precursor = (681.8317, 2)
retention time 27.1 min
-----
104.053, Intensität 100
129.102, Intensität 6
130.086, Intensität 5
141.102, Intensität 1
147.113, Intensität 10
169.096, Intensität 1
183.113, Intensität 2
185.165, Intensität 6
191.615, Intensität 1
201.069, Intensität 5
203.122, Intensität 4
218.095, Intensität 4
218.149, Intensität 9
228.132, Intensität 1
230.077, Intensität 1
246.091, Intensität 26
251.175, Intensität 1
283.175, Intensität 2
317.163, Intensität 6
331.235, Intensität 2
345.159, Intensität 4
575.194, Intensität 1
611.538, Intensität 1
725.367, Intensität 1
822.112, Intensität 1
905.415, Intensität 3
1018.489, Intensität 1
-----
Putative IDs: {"GGMVLTNDEDIAK": "99%"}
Chemical formula: C56H95N15O22S
Mass error: -0.6 ppm
Intensity explained: 85%
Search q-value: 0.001
Annotated peaks:
-----
104.053, Intensität 100 imm. M
129.102, Intensität 6 y1-18
130.086, Intensität 5 y1-17
141.102, Intensität 1 unassigned
147.113, Intensität 10 y1
169.096, Intensität 1 unassigned
183.113, Intensität 2 unassigned
185.165, Intensität 6 unassigned
191.615, Intensität 1 unassigned
201.069, Intensität 5 unassigned
203.122, Intensität 4 unassigned
218.095, Intensität 4 a3
218.149, Intensität 9 y2
228.132, Intensität 1 unassigned
230.077, Intensität 1 internal-ND
246.091, Intensität 26 b3
251.175, Intensität 1 unassigned
283.175, Intensität 2 unassigned
317.163, Intensität 6 a4
331.235, Intensität 2 y3
345.159, Intensität 4 b4
575.194, Intensität 1 unassigned
611.538, Intensität 1 unassigned
725.367, Intensität 1 unassigned
822.112, Intensität 1 unassigned
905.415, Intensität 3 y8
1018.489, Intensität 1 unassigned
-----

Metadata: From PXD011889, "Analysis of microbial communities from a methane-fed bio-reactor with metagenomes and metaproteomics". Conditions of this sample: organism: bioreactor microbial community (Methylocystis, Pseudoxanthomonas, Meiothermus); treatment: methane with selenate as electron acceptor. enzyme=trypsin. Measured on Q Exactive Plus (HCD).